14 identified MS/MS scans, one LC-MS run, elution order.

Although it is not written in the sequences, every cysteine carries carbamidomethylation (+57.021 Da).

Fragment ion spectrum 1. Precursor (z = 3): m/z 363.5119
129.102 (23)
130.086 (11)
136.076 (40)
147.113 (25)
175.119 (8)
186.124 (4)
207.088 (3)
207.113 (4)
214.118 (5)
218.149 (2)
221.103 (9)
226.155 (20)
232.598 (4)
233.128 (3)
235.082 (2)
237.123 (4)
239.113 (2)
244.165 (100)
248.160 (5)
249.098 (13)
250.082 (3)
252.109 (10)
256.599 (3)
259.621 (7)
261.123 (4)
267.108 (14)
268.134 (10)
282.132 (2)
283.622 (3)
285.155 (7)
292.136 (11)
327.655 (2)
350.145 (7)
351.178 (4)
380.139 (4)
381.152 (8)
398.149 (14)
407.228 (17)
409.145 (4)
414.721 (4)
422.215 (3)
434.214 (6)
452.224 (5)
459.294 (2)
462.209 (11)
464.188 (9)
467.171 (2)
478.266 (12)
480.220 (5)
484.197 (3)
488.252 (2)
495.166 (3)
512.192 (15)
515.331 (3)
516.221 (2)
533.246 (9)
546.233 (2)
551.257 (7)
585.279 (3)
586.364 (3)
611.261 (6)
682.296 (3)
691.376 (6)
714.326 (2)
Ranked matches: {"MEHNVAYPK": "99%"}
Matched peaks: 129.10 y1-H2O+, 130.09 y1-NH3+, 136.08 Y immonium, 147.11 y1+, 186.12 int(NV-CO), 214.12 int(NV), 226.16 y2-H2O+, 233.13 int(YP-CO), 239.11 int(EH-CO), 244.17 y2+, 249.10 int(EH-H2O), 252.11 int(HN), 256.60 b4++, 261.12 int(YP), 267.11 int(EH), 285.16 int(NVA), 351.18 int(HNV), 380.14 b3-H2O+, 381.15 int(EHN), 398.15 b3+, 407.23 y3+, 414.72 y7++, 422.22 int(HNVA), 478.27 y4+, 480.22 int(EHNV), 484.20 a4+, 495.17 b4-NH3+, 512.19 b4+, 611.26 b5+, 682.30 b6+, 691.38 y6+

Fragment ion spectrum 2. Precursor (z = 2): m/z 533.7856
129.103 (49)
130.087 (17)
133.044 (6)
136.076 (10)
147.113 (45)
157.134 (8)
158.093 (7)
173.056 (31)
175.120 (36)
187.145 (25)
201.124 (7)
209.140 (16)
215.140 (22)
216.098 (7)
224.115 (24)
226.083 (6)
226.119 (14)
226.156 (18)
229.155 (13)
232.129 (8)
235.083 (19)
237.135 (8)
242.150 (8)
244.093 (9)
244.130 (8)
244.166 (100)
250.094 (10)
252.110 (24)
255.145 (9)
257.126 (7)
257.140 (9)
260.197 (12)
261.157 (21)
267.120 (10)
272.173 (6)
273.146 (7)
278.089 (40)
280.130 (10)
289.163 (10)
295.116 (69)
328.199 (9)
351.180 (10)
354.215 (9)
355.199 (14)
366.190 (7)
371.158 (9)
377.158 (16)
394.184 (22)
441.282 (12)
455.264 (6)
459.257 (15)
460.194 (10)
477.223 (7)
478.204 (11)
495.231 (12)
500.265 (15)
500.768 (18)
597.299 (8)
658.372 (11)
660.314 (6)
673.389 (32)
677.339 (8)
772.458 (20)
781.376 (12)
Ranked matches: {"(carb)-NHVTLSQPK": "99%"}
Matched peaks: 129.10 y1-H2O+, 130.09 y1-NH3+, 147.11 y1+, 187.15 int(TL-CO), 201.12 int(VT), 209.14 int(HV-CO), 215.14 int(TL), 216.10 int(SQ), 226.12 int(QP), 226.16 y2-H2O+, 237.14 int(HV), 244.17 y2+, 267.12 a2+, 278.09 b2-NH3+, 295.12 b2+, 354.22 y3-H2O+, 355.20 y3-NH3+, 366.19 a3+, 377.16 b3-NH3+, 394.18 b3+, 455.26 y8++, 459.26 y4+, 477.22 b4-H2O+, 478.20 b4-NH3+, 495.23 b4+, 673.39 y6+, 677.34 b6-H2O+, 772.46 y7+

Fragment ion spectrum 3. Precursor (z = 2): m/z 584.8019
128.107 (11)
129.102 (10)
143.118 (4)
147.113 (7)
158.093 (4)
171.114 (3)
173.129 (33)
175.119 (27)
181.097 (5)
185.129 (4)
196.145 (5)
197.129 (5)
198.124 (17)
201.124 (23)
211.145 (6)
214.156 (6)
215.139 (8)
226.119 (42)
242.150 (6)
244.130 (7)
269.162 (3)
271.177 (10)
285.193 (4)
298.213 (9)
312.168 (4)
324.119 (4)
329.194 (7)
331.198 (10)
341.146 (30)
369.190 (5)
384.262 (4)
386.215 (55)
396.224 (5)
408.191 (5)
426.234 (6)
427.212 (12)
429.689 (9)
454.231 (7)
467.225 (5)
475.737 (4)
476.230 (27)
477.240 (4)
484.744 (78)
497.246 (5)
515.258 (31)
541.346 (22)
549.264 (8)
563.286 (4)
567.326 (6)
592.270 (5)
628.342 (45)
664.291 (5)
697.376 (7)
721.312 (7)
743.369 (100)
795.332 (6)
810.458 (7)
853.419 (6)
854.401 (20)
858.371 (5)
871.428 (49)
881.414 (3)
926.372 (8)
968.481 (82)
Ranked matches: {"VTPQDLEGPGR": "99%"}
Matched peaks: 158.09 y1-NH3+, 173.13 a2+, 175.12 y1+, 198.12 int(PQ-CO), 201.12 b2+, 226.12 int(PQ), 312.17 y3-NH3+, 329.19 y3+, 341.15 int(PQD), 369.19 y4-NH3+, 386.22 y4+, 426.23 b4+, 427.21 y8-H2O++, 454.23 int(PQDL), 475.74 y9-H2O++, 476.23 y9-NH3++, 484.74 y9++, 497.25 y5-H2O+, 515.26 y5+, 628.34 y6+, 743.37 y7+, 853.42 y8-H2O+, 854.40 y8-NH3+, 871.43 y8+, 968.48 y9+

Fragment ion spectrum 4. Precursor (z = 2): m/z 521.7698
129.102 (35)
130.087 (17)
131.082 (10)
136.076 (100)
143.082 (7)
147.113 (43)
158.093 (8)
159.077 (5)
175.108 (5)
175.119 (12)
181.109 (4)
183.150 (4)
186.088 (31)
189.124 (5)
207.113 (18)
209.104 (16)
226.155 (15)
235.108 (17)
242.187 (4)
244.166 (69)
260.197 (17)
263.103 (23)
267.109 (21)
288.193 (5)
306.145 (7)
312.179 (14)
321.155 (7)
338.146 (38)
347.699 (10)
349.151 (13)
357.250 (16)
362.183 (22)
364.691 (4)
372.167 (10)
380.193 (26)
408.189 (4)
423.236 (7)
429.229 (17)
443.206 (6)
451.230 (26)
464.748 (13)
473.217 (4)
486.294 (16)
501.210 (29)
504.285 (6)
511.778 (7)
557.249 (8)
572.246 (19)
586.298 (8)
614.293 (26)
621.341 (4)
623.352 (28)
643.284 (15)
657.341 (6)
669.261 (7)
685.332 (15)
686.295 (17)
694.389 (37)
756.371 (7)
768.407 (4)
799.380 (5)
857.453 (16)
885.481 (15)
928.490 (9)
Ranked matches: {"(carb)-AAYAHELPK": "99%"}
Matched peaks: 129.10 y1-H2O+, 130.09 y1-NH3+, 136.08 Y immonium, 147.11 y1+, 158.09 a2+, 181.11 int(AH-CO), 186.09 b2+, 207.11 int(AY-CO), 209.10 int(AH), 226.16 y2-H2O+, 235.11 int(AY), 244.17 y2+, 267.11 int(HE), 306.15 int(AYA), 312.18 y5++, 321.16 a3+, 338.15 int(AHE), 347.70 y6++, 349.15 b3+, 357.25 y3+, 362.18 int(HEL-H2O), 372.17 int(YAH), 380.19 int(HEL), 429.23 y7++, 443.21 int(AYAH), 451.23 int(AHEL), 464.75 y8++, 486.29 y4+, 501.21 int(YAHE), 557.25 b5+, 623.35 y5+, 686.30 b6+, 694.39 y6+, 799.38 b7+, 857.45 y7+, 928.49 y8+

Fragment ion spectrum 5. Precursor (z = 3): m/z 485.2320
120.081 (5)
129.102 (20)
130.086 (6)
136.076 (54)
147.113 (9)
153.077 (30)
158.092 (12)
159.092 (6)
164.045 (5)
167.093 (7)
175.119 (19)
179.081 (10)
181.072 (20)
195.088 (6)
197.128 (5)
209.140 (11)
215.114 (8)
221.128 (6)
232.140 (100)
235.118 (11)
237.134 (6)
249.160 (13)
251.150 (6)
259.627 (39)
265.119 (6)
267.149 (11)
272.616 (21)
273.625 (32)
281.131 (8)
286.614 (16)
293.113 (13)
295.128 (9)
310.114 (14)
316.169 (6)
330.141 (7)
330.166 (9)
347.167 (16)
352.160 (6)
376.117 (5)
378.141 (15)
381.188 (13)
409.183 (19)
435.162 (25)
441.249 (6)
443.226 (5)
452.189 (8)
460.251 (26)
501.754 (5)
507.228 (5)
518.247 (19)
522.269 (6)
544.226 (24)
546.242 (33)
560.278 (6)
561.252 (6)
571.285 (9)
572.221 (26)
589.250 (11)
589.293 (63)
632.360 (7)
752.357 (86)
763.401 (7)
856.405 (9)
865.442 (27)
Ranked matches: {"(carb)-HVDGHLYELDGR": "99%"}
Matched peaks: 136.08 Y immonium, 153.08 a1+, 158.09 y1-NH3+, 167.09 int(GH-CO), 175.12 y1+, 181.07 b1+, 195.09 int(GH), 215.11 y2-NH3+, 232.14 y2+, 251.15 int(HL), 265.12 int(YE-CO), 293.11 int(YE), 295.13 b5++, 310.11 int(DGH), 330.14 y3-NH3+, 347.17 y3+, 409.18 int(VDGH), 443.23 y4-NH3+, 452.19 b4+, 460.25 y4+, 501.75 y8++, 561.25 a5+, 571.29 y5-H2O+, 589.25 b5+, 589.29 y5+, 752.36 y6+, 865.44 y7+

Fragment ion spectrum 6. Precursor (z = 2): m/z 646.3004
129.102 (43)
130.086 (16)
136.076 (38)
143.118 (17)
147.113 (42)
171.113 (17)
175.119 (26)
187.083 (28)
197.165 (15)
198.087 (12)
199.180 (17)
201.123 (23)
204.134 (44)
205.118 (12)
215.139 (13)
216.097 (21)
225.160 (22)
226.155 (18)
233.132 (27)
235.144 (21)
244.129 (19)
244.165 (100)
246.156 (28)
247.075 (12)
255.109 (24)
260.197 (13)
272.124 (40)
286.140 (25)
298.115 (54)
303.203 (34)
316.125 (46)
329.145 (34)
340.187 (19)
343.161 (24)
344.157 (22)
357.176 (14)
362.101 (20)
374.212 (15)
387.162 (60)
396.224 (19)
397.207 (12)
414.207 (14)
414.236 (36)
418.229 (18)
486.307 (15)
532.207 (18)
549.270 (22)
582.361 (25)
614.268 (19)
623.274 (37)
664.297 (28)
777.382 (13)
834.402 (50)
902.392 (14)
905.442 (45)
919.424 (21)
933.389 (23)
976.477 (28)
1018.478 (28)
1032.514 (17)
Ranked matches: {"(carb)-GSQAAGLDMDVGK": "99%"}
Matched peaks: 129.10 y1-H2O+, 130.09 y1-NH3+, 147.11 y1+, 204.13 y2+, 272.12 int(DVG), 286.14 int(GLD), 298.12 b3-H2O+, 303.20 y3+, 316.13 b3+, 357.18 int(AGLD), 362.10 int(DMD), 387.16 b4+, 418.23 y4+, 549.27 y5+, 664.30 y6+, 777.38 y7+, 834.40 y8+, 905.44 y9+, 976.48 y10+

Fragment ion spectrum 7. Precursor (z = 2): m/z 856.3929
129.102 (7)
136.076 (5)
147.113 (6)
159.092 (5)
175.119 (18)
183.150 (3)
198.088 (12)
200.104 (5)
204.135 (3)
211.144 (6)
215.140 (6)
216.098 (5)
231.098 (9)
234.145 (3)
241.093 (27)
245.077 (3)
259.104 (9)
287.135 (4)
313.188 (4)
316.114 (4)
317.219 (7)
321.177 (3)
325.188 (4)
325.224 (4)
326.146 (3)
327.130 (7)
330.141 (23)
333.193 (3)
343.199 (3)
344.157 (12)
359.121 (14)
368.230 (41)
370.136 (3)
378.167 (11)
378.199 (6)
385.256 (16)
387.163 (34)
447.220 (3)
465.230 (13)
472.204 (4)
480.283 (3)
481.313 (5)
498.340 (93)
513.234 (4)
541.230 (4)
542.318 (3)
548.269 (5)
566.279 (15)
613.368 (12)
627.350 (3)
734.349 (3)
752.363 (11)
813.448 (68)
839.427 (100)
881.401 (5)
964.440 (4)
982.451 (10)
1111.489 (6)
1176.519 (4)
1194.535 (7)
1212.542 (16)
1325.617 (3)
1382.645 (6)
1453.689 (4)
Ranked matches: {"(carb)-SQAGITETEWTSGSSK": "99%"}
Matched peaks: 129.10 y1-H2O+, 147.11 y1+, 159.09 W immonium, 234.15 y2+, 241.09 b2-H2O+, 259.10 b2+, 321.18 y3+, 330.14 b3+, 343.20 int(AGIT), 370.14 b4-NH3+, 378.20 y4+, 387.16 b4+, 447.22 y5-H2O+, 465.23 y5+, 548.27 y6-H2O+, 566.28 y6+, 734.35 y7-H2O+, 752.36 y7+, 881.40 y8+, 964.44 y9-H2O+, 982.45 y9+, 1111.49 y10+, 1194.54 y11-H2O+, 1212.54 y11+, 1325.62 y12+, 1382.65 y13+, 1453.69 y14+

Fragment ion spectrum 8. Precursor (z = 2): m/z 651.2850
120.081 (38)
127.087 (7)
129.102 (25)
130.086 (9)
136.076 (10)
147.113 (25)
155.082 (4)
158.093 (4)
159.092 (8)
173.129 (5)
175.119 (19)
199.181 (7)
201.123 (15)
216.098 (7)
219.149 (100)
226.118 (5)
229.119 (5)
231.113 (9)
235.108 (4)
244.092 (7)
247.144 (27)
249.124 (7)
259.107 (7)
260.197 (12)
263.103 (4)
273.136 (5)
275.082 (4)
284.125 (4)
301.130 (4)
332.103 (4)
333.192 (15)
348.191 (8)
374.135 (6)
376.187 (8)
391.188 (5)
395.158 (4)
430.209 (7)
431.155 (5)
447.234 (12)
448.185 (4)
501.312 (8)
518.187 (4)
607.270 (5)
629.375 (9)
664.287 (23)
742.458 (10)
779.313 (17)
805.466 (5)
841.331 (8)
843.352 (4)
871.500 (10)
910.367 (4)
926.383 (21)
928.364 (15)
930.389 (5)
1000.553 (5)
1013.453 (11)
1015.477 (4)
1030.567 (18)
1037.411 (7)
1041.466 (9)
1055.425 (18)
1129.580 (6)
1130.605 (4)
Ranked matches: {"FVEFDGCNWK": "99%"}
Matched peaks: 120.08 F immonium, 129.10 y1-H2O+, 130.09 y1-NH3+, 147.11 y1+, 159.09 W immonium, 201.12 int(VE-CO), 219.15 a2+, 229.12 int(VE), 235.11 int(FD-CO), 247.14 b2+, 263.10 int(FD), 273.14 int(NW-CO), 275.08 int(CN), 301.13 int(NW), 332.10 int(GCN), 333.19 y2+, 348.19 a3+, 376.19 b3+, 430.21 y3-NH3+, 447.23 y3+, 607.27 y4+, 664.29 y5+, 779.31 y6+, 926.38 y7+, 1037.41 y8-H2O+, 1055.43 y8+

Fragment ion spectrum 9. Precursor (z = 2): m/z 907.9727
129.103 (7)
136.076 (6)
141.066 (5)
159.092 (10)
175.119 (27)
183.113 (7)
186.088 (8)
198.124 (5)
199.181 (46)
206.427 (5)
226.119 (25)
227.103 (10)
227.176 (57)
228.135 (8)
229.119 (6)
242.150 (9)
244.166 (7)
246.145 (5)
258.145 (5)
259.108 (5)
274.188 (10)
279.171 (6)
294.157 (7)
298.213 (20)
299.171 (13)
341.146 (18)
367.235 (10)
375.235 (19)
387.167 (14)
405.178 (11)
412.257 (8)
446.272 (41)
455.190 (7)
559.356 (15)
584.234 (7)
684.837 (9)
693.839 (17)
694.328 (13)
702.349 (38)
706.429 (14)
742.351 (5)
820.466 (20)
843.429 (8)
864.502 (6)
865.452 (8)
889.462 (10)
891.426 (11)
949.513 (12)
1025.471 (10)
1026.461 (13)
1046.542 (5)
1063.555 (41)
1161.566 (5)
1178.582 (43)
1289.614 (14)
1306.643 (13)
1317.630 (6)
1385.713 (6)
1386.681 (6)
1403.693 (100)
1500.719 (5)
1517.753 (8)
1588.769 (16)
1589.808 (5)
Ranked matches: {"ILANPQDNENFIATVR": "99%"}
Matched peaks: 175.12 y1+, 186.09 int(AN), 198.12 int(PQ-CO), 199.18 a2+, 226.12 int(PQ), 227.18 b2+, 274.19 y2+, 298.21 b3+, 299.17 int(LAN), 341.15 int(PQD), 375.24 y3+, 412.26 b4+, 446.27 y4+, 455.19 int(NPQD), 559.36 y5+, 584.23 int(PQDNE), 693.84 y12-NH3++, 702.35 y12++, 706.43 y6+, 820.47 y7+, 949.51 y8+, 1063.56 y9+, 1161.57 y10-NH3+, 1178.58 y10+, 1289.61 y11-NH3+, 1306.64 y11+, 1386.68 y12-NH3+, 1403.69 y12+, 1500.72 y13-NH3+, 1588.77 y14+

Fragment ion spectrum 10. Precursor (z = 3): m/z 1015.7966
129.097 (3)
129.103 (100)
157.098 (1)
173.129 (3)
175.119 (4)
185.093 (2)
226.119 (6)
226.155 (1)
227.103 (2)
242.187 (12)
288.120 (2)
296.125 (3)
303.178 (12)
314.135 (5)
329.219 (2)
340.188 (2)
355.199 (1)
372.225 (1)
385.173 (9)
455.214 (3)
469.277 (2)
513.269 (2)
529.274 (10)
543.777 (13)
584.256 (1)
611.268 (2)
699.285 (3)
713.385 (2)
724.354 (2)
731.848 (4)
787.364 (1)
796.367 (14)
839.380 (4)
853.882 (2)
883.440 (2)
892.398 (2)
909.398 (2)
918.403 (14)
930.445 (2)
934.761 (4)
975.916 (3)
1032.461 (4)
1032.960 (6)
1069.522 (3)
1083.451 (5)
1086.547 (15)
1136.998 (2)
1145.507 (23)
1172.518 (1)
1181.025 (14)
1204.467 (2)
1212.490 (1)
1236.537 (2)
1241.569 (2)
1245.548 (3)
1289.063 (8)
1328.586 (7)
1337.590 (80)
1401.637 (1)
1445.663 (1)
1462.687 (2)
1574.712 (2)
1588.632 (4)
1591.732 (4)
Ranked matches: {"(carb)-SLKPSEAPELDEDEGFGDWSQRPEQR": "99%"}
Matched peaks: 157.10 int(PS-CO), 175.12 y1+, 185.09 int(PS), 226.12 b2-H2O+, 226.16 int(KP), 227.10 int(PE), 242.19 int(LK), 288.12 int(SEA), 296.13 int(PSE-H2O), 303.18 y2+, 314.14 int(PSE), 340.19 int(PEL), 355.20 b3-NH3+, 372.23 b3+, 385.17 int(PSEA), 455.21 int(PELD), 469.28 b4+, 529.27 y4+, 543.78 y8++, 584.26 int(PELDE), 611.27 int(PSEAPE), 699.29 int(PELDED), 731.85 y12++, 787.36 y13-H2O++, 796.37 y13++, 853.88 y14++, 883.44 y7-NH3+, 909.40 y15-H2O++, 918.40 y15++, 934.76 y24+++, 975.92 y16++, 1032.46 y17++, 1032.96 y17++ isotope, 1069.52 y8-NH3+, 1086.55 y8+, 1137.00 y19-NH3++, 1145.51 y19++, 1236.54 y21-H2O++, 1241.57 y10-NH3+, 1245.55 y21++, 1289.06 y22++, 1328.59 y23-H2O++, 1337.59 y23++, 1401.64 y24++, 1445.66 y12-NH3+, 1462.69 y12+, 1574.71 y13-NH3+, 1591.73 y13+

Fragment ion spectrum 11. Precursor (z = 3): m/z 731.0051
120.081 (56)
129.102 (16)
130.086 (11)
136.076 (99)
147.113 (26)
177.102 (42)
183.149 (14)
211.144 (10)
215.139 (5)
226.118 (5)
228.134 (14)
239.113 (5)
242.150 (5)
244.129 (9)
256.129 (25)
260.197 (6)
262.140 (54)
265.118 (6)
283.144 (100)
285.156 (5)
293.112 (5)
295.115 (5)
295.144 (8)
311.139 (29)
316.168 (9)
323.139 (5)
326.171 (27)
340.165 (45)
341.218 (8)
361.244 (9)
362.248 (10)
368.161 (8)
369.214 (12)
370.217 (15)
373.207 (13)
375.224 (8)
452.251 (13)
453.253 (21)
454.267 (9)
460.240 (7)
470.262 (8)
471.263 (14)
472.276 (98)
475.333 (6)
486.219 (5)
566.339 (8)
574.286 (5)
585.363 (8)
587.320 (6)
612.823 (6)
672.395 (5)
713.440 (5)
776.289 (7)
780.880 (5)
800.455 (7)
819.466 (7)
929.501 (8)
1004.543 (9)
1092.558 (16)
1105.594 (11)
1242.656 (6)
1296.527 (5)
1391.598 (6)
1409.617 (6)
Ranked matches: {"FYTSDN(deam)GYHTGQFSLPIDK": "99%"}
Matched peaks: 120.08 F immonium, 129.10 y1-H2O+, 130.09 y1-NH3+, 136.08 Y immonium, 147.11 y1+, 183.15 int(LP-CO), 211.14 int(LP), 239.11 int(HT), 244.13 y2-H2O+, 262.14 y2+, 265.12 int(YT), 283.14 a2+, 311.14 b2+, 326.17 int(PID), 375.22 y3+, 454.27 y4-H2O+, 472.28 y4+, 585.36 y5+, 612.82 y11-H2O++, 672.40 y6+, 780.88 y14-NH3++, 819.47 y7+, 929.50 y8-H2O+, 1004.54 y9+, 1105.59 y10+, 1242.66 y11+

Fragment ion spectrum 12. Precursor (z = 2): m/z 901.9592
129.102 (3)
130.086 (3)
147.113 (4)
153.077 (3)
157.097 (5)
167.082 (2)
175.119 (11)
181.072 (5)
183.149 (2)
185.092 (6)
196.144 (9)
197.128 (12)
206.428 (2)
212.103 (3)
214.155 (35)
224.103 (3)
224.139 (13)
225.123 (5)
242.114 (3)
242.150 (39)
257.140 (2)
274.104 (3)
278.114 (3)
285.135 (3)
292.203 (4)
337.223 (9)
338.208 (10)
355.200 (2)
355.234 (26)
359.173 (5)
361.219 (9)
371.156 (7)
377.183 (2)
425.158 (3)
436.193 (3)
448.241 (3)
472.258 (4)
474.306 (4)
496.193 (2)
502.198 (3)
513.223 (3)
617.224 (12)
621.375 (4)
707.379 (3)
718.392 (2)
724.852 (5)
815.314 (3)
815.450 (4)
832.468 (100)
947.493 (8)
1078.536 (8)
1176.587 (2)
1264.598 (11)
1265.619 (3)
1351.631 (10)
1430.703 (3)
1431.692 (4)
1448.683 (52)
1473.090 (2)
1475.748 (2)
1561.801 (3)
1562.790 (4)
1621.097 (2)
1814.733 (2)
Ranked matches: {"QLLPSGEMDPNFISVR": "99%"}
Matched peaks: 157.10 int(PS-CO), 167.08 int(PS-H2O), 175.12 y1+, 185.09 int(PS), 212.10 int(PN), 214.16 a2+, 224.10 int(PSG-H2O), 224.14 b2-H2O+, 225.12 b2-NH3+, 242.11 int(PSG), 242.15 b2+, 274.10 int(SGE), 337.22 b3-H2O+, 338.21 b3-NH3+, 355.20 int(LPSG), 355.23 b3+, 359.17 int(PNF), 361.22 y3+, 371.16 int(PSGE), 472.26 int(PNFI), 474.31 y4+, 502.20 int(PSGEM), 617.22 int(PSGEMD), 621.38 y5+, 707.38 b7-H2O+, 718.39 y6-NH3+, 724.85 y13++, 832.47 y7+, 947.49 y8+, 1078.54 y9+, 1264.60 y11+, 1351.63 y12+, 1448.68 y13+

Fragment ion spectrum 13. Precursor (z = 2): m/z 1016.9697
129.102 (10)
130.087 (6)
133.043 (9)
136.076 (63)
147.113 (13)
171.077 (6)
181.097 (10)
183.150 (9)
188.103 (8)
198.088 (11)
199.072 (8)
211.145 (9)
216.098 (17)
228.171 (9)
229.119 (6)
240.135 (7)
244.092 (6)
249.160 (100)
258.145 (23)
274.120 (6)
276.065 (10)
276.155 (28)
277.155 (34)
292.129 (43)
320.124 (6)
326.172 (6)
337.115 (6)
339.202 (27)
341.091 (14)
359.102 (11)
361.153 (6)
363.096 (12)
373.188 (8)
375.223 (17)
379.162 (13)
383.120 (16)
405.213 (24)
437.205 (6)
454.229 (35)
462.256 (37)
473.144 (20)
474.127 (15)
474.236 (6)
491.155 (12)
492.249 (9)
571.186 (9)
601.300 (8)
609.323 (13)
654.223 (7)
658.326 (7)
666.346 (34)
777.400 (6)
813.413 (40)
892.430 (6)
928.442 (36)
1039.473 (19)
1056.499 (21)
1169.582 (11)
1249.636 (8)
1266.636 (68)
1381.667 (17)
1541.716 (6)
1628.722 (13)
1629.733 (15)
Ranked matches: {"LYQSCDPLQDFGFSVEK": "99%"}
Matched peaks: 129.10 y1-H2O+, 130.09 y1-NH3+, 133.04 C(cam) immonium, 136.08 Y immonium, 147.11 y1+, 183.15 int(PL-CO), 188.10 int(QS-CO), 198.09 int(QS-H2O), 211.15 int(PL), 216.10 int(QS), 229.12 int(VE), 244.09 int(QD), 249.16 a2+, 258.15 y2-H2O+, 276.07 int(CD), 276.16 y2+, 277.16 b2+, 292.13 int(YQ), 320.12 int(DFG), 326.17 int(DPL), 339.20 int(PLQ), 361.15 int(YQS-H2O), 363.10 int(SCD), 375.22 y3+, 379.16 int(YQS), 405.21 b3+, 454.23 int(DPLQ), 462.26 y4+, 474.24 b4-H2O+, 491.16 int(QSCD), 492.25 b4+, 601.30 int(PLQDF), 609.32 y5+, 666.35 y6+, 813.41 y7+, 928.44 y8+, 1039.47 y9-NH3+, 1056.50 y9+, 1169.58 y10+, 1266.64 y11+, 1381.67 y12+, 1628.72 y14+, 1629.73 y14+ isotope

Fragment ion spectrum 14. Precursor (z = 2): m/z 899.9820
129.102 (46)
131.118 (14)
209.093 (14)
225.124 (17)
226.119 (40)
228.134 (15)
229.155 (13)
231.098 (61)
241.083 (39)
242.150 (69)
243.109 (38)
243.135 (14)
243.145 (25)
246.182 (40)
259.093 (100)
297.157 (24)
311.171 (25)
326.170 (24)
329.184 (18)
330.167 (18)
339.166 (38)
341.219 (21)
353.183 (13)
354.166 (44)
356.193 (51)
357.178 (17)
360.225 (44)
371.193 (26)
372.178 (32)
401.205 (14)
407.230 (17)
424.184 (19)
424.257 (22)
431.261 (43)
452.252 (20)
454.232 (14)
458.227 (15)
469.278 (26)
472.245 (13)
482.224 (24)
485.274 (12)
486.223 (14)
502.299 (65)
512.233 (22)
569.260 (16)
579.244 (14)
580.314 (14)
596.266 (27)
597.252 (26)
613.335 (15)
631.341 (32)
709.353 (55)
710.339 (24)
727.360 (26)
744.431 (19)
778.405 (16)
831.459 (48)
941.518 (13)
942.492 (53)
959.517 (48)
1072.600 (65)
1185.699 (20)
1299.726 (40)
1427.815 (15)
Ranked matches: {"EELQNLIQSLEAANKV": "99%"}
Matched peaks: 225.12 int(EL-H2O), 228.13 int(NL), 229.16 y2-NH3+, 231.10 a2+, 241.08 b2-H2O+, 242.15 int(LQ), 243.11 int(QN), 243.14 int(EL), 243.15 int(NK), 246.18 y2+, 259.09 b2+, 311.17 int(IQS-H2O), 329.18 int(IQS), 330.17 int(SLE), 341.22 int(NLI), 353.18 int(ELQ-H2O), 354.17 b3-H2O+, 356.19 int(LQN), 360.23 y3+, 371.19 int(ELQ), 372.18 b3+, 401.21 int(SLEA), 407.23 y8-H2O++, 431.26 y4+, 458.23 int(QSLE), 469.28 int(LQNL), 482.22 b4-H2O+, 485.27 y5-NH3+, 502.30 y5+, 596.27 b5-H2O+, 597.25 b5-NH3+, 613.34 y6-H2O+, 631.34 y6+, 709.35 b6-H2O+, 710.34 b6-NH3+, 727.36 b6+, 744.43 y7+, 831.46 y8+, 942.49 y9-NH3+, 959.52 y9+, 1072.60 y10+, 1299.73 y12+

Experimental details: The analysed material came from Homo sapiens. Conditions of this sample: clinical group: histologically normal; time: adult; material: monocytes; extract: basic reversed-phase peptide fractionation; method: basic reversed-phase fractionation, LTQ Orbitrap Elite; fraction: 25. Ions fragmented via HCD.